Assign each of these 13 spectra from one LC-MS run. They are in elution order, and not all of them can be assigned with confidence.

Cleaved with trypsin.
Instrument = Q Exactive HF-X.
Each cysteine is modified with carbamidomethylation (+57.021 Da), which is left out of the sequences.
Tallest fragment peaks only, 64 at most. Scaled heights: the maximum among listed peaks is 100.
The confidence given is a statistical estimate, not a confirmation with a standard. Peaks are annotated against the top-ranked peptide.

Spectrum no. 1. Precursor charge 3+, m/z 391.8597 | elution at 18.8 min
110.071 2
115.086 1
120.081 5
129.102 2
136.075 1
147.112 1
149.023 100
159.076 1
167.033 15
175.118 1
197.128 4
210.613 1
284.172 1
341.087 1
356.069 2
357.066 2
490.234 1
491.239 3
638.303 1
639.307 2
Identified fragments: y1+ at 147.112, y2+ at 284.172, y1-H2O+ at 129.102, immonium H at 110.071, immonium Y at 136.075
Peptide: QLDANNAYHK [60%]
Observed mass: 1172.557 Da

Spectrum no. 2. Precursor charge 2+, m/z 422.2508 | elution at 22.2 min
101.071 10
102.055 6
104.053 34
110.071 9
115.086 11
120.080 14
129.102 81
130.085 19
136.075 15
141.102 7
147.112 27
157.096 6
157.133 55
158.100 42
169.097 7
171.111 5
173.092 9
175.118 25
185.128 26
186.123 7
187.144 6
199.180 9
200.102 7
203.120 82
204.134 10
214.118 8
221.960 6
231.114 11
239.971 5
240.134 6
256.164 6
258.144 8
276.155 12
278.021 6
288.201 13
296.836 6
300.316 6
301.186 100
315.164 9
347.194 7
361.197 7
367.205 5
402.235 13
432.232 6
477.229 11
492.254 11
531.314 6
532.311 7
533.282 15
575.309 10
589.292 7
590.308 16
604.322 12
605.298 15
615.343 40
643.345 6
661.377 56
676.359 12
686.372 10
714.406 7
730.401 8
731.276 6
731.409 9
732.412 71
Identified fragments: y1+ at 147.112, y2+ at 276.155, y3+ at 347.194, y5+ at 531.314, y7+ at 730.401, b2+ at 185.128, y1-H2O+ at 129.102, y1-NH3+ at 130.085, y2-H2O+ at 258.144, a2+ at 157.133, immonium Q at 101.071, immonium E at 102.055
Peptide: LAQALAEK [98%]
Calculated monoisotopic mass: 842.4862 Da | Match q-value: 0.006 | Observed mass: 842.487 Da

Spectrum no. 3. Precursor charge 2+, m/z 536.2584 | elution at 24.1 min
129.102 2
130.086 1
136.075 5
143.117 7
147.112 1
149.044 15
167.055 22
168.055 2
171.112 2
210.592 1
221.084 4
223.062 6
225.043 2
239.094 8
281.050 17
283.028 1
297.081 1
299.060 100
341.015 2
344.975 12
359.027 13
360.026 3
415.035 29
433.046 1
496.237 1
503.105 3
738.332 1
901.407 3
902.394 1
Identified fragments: y1+ at 147.112, y4+ at 496.237, y6+ at 738.332, y7+ at 901.407, b2+ at 171.112, y1-H2O+ at 129.102, y1-NH3+ at 130.086, a2+ at 143.117, immonium Y at 136.075
Peptide: AVYNQAYDK [90%]
Calculated monoisotopic mass: 1070.5033 Da | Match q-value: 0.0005 | Observed mass: 1070.502 Da

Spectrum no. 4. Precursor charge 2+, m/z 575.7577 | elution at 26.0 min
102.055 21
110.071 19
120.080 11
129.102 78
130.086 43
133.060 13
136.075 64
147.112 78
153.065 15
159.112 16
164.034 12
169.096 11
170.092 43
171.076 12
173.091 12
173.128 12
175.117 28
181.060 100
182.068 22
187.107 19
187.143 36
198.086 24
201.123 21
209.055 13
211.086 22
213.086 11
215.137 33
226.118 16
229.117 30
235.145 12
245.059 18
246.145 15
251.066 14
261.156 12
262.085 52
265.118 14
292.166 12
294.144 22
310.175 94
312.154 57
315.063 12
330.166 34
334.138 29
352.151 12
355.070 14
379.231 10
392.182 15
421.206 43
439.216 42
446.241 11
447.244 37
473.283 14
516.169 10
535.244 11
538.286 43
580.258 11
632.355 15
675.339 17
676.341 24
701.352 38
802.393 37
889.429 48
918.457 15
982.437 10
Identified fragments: y1+ at 147.112, y2+ at 310.175, y3+ at 439.216, y4+ at 538.286, y5+ at 701.352, y6+ at 802.393, y7+ at 889.429, b2+ at 262.085, y1-H2O+ at 129.102, y1-NH3+ at 130.086, y2-H2O+ at 292.166, y3-H2O+ at 421.206, b2-CH4SO+ at 198.086, b2-NH3+ at 245.059, int STY-H2O at 334.138, int STY at 352.151, int YVE at 392.182, immonium E at 102.055, immonium Y at 136.075
Peptide: NM[Oxidation]STYVEYK [99%]
Calculated monoisotopic mass: 1149.5012 Da | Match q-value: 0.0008 | Observed mass: 1149.501 Da

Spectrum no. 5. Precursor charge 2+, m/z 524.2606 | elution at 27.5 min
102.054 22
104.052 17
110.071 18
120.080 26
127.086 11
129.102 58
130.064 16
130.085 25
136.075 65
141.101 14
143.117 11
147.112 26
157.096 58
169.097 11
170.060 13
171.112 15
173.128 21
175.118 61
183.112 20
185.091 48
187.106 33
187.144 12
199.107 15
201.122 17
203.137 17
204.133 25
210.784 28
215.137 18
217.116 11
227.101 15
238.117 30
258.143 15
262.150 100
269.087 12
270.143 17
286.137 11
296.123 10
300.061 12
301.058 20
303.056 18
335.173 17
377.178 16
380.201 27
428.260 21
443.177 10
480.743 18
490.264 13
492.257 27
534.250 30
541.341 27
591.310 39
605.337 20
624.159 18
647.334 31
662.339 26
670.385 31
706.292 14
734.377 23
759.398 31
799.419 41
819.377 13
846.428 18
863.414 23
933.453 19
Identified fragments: y1+ at 175.118, y4+ at 492.257, y5+ at 605.337, y6+ at 734.377, y7+ at 863.414, y8++ at 480.743, b2+ at 185.091, b4+ at 443.177, y4-CH4SO+ at 428.260, y4-NH3++ at 238.117, y5-CH4SO+ at 541.341, y6-CH4SO+ at 670.385, b3-H2O+ at 296.123, a2+ at 157.096, a3+ at 286.137, immonium E at 102.054, immonium M at 104.052
Peptide: SPEELAVM[Oxidation]R [99%]
Calculated monoisotopic mass: 1046.5066 Da | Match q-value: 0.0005 | Observed mass: 1046.507 Da

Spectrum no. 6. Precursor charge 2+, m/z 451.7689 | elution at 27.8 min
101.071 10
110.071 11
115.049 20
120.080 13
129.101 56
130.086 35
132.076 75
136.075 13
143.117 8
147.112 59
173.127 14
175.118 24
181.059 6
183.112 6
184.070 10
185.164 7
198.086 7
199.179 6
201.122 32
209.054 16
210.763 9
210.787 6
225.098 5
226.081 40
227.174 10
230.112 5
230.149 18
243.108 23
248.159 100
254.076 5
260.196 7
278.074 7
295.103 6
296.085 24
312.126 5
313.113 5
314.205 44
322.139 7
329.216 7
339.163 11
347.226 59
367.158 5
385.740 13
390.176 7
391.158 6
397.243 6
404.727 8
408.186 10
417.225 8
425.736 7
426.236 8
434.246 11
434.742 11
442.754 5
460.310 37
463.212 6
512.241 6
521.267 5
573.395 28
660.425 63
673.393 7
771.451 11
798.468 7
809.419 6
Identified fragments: y1+ at 147.112, y2+ at 248.159, y3+ at 347.226, y4+ at 460.310, y5+ at 573.395, y6+ at 660.425, b2+ at 243.108, y1-H2O+ at 129.101, y1-NH3+ at 130.086, y2-H2O+ at 230.149, y3-H2O+ at 329.216, y7-NH3+ at 771.451, y7-H2O++ at 385.740, b2-H2O+ at 225.098, b2-NH3+ at 226.081, b3-H2O+ at 312.126, b3-NH3+ at 313.113, int SL-CO at 173.127, int SL-H2O at 183.112, int LL-CO at 199.179, int SL at 201.122, int LL at 227.174, int SLL at 314.205, immonium Q at 101.071
Peptide: NQSLLVTK [99%]
Calculated monoisotopic mass: 901.5233 Da | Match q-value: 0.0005 | Observed mass: 901.523 Da

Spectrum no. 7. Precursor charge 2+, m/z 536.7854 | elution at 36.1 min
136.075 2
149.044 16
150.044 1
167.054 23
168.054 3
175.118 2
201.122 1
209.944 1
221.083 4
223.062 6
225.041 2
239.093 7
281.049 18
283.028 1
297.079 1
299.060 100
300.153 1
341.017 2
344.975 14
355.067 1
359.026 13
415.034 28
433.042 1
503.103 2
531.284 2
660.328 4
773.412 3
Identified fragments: y1+ at 175.118, y5+ at 531.284, y6+ at 660.328, y7+ at 773.412, b3+ at 300.153
Peptide: ADILEAEGVR [90%]
Calculated monoisotopic mass: 1071.5560 Da | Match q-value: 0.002 | Observed mass: 1071.556 Da

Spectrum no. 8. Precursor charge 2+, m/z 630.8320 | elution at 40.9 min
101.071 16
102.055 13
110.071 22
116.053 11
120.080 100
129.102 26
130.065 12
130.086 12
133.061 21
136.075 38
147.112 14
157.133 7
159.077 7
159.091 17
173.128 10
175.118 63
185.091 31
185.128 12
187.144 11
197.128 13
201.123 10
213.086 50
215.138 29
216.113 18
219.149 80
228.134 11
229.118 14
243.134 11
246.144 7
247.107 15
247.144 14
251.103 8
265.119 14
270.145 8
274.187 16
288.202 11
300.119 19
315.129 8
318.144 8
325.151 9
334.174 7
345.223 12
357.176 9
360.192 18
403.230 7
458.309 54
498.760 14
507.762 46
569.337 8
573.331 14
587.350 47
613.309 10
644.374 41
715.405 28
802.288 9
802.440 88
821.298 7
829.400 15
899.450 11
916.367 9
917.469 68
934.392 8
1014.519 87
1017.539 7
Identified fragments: y1+ at 175.118, y2+ at 288.202, y3+ at 345.223, y4+ at 458.309, y5+ at 573.331, y6+ at 644.374, y7+ at 715.405, y8+ at 802.440, y9+ at 917.469, y10+ at 1014.519, y10++ at 507.762, b2+ at 247.144, y9-H2O+ at 899.450, y10-H2O++ at 498.760, a2+ at 219.149, int SA at 159.077, int PD-CO at 185.091, int VP at 197.128, int DL-CO at 201.123, int PD at 213.086, int DL at 229.118, int PDS at 300.119, int ADLG at 357.176, immonium F at 120.080
Peptide: FVPDSAADLGIR [99%]
Calculated monoisotopic mass: 1259.6510 Da | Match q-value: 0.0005 | Observed mass: 1259.649 Da

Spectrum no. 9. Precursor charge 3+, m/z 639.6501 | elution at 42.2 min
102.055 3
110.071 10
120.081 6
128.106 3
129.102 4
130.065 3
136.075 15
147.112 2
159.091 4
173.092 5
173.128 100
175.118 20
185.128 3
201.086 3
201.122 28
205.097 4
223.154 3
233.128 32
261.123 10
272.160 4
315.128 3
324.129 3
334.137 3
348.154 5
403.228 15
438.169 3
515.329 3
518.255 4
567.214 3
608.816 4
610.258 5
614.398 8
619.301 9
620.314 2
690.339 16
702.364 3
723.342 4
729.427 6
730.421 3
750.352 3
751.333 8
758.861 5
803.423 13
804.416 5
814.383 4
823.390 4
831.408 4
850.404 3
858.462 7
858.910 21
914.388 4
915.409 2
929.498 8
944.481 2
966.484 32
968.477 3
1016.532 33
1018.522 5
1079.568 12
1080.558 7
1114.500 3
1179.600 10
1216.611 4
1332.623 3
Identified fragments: y1+ at 175.118, y3+ at 403.228, y4+ at 518.255, y5+ at 619.301, y6+ at 690.339, y7+ at 803.423, y8+ at 966.484, y9+ at 1079.568, y10++ at 608.816, y14++ at 823.390, y15++ at 858.910, b2+ at 201.122, b3+ at 272.160, y13-NH3++ at 750.352, y14-H2O++ at 814.383, a2+ at 173.128, int AT at 173.092, int LA at 185.128, int AE at 201.086, int AEN at 315.128, int ADH at 324.129, int NADH at 438.169, immonium E at 102.055, immonium H at 110.071, immonium Y at 136.075
Peptide: SLAENADHIYLATDLDR [99%]
Calculated monoisotopic mass: 1915.9276 Da | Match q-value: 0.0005 | Observed mass: 1915.928 Da

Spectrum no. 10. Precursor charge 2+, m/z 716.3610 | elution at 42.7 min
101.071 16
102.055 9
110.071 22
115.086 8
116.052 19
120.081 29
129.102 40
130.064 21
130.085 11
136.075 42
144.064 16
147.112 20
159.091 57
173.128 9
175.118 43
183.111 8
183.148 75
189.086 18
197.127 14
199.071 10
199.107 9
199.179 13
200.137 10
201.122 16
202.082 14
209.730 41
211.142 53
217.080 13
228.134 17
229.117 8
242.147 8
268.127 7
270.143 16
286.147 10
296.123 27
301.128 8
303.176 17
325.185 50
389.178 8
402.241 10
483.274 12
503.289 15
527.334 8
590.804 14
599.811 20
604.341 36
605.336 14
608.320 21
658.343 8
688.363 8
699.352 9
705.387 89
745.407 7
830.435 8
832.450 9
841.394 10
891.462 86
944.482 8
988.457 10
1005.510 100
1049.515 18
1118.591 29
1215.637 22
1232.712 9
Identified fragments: y1+ at 175.118, y2+ at 303.176, y3+ at 402.241, y4+ at 503.289, y5+ at 604.341, y6+ at 705.387, y7+ at 891.462, y8+ at 1005.510, y9+ at 1118.591, y10+ at 1215.637, y10++ at 608.320, b2+ at 217.080, y2-NH3+ at 286.147, y6-NH3+ at 688.363, y10-NH3++ at 599.811, b2-H2O+ at 199.071, b3-H2O+ at 296.123, a2+ at 189.086, int TV-CO at 173.128, int TV-H2O at 183.111, int PL-CO at 183.148, int TP at 199.107, int LN-CO at 200.137, int TV at 201.122, int PL at 211.142, int LN at 228.134, int NW at 301.128, int PLN at 325.185, int WTT at 389.178, immonium Q at 101.071, immonium W at 159.091
Peptide: DTPLNWTTTVQR [90%]
Calculated monoisotopic mass: 1430.7154 Da | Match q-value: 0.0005 | Observed mass: 1430.707 Da

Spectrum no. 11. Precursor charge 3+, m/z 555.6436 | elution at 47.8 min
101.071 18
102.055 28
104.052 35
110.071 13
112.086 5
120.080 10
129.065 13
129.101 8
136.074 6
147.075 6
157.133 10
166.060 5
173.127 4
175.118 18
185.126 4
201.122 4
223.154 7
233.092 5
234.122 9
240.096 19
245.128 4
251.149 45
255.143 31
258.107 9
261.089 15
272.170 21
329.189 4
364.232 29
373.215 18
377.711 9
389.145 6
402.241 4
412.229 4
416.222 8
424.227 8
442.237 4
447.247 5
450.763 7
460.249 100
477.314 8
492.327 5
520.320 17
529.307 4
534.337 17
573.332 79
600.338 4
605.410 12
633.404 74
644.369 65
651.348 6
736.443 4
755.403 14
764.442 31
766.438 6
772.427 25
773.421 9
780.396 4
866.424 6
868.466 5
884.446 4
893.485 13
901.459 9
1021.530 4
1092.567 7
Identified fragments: y1+ at 175.118, y2+ at 272.170, y3+ at 373.215, y4+ at 460.249, y5+ at 573.332, y6+ at 644.369, y7+ at 772.427, y12++ at 651.348, b2+ at 251.149, b3+ at 364.232, b4+ at 477.314, b5+ at 534.337, b6+ at 633.404, b7+ at 764.442, b8+ at 893.485, b8++ at 447.247, y2-NH3+ at 255.143, y4-H2O+ at 442.237, y7-NH3+ at 755.403, y7-H2O++ at 377.711, y8-NH3+ at 884.446, a2+ at 223.154, a6+ at 605.410, int AI-CO at 157.133, int IS-CO at 173.127, int AI at 185.126, int IS at 201.122, int ME-CO at 233.092, int EQ-H2O at 240.096, int EQ at 258.107, int ME at 261.089, int MEQ at 389.145, immonium Q at 101.071, immonium E at 102.055, immonium M at 104.052, immonium H at 110.071, immonium R-NH3 at 112.086
Peptide: LHILGVMEQAISTPR [99%]
Calculated monoisotopic mass: 1663.9080 Da | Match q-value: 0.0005 | Observed mass: 1663.909 Da

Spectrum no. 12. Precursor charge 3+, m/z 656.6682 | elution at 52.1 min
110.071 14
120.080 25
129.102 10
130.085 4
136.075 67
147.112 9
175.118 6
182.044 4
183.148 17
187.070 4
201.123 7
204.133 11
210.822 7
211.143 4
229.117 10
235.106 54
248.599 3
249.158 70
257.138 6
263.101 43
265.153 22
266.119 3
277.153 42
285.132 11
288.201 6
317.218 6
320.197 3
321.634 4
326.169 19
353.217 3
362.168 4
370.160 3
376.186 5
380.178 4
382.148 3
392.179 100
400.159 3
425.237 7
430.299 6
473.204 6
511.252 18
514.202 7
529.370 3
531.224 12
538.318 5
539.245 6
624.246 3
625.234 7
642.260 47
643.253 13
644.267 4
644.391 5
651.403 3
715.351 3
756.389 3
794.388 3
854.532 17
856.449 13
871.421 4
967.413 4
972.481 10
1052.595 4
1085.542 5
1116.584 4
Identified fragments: y1+ at 147.112, y2+ at 204.133, y3+ at 317.218, y4+ at 430.299, y5+ at 529.370, y6+ at 644.391, y8+ at 854.532, y10+ at 1116.584, b2+ at 285.132, b3+ at 400.159, b4+ at 514.202, b5+ at 642.260, b5++ at 321.634, b6++ at 370.160, b8+ at 967.413, y1-H2O+ at 129.102, y1-NH3+ at 130.085, y10-CH4SO+ at 1052.595, b3-H2O+ at 382.148, b4-H2O++ at 248.599, b5-H2O+ at 624.246, b5-NH3+ at 625.234, a2+ at 257.138, int PID at 326.169, int PLDV at 425.237, int PIDM[Oxidation] at 473.204, int PLDVL at 538.318, int PLDVLL at 651.403, immonium H at 110.071, immonium F at 120.080
Peptide: HFDNQPIDM[Oxidation]PLDVLLGK [99%]
Calculated monoisotopic mass: 1966.9822 Da | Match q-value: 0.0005 | Observed mass: 1966.983 Da

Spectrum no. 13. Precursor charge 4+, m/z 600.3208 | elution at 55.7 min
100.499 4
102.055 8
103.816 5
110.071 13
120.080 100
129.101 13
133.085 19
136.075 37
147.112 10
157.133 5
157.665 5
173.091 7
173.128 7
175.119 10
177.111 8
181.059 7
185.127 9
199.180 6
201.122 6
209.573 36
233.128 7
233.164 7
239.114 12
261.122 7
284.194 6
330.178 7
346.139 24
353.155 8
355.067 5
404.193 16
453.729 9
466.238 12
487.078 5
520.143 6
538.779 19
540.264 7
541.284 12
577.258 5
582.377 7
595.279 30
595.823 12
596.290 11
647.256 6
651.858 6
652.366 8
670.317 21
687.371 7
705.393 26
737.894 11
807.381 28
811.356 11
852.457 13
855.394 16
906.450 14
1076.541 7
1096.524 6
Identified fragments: y1+ at 175.119, y5+ at 541.284, y6+ at 670.317, y7+ at 807.381, y7++ at 404.193, y8+ at 906.450, y8++ at 453.729, y10+ at 1076.541, y10++ at 538.779, y12++ at 651.858, y13++ at 687.371, b6+ at 811.356, b9+ at 1096.524, b5-NH3+ at 647.256, b9-NH3++ at 540.264, b10-H2O++ at 596.290, b13-H2O++ at 737.894, prec-H2O++++ at 595.823, int AL-CO at 157.133, int TA at 173.091, int AL at 185.127, int LLG at 284.194, immonium E at 102.055, immonium H at 110.071, immonium F at 120.080, immonium Y at 136.075
Peptide: YNEKEFLTALLGIVHETGHAR [90%]
Calculated monoisotopic mass: 2397.2441 Da | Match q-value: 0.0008 | Observed mass: 2397.254 Da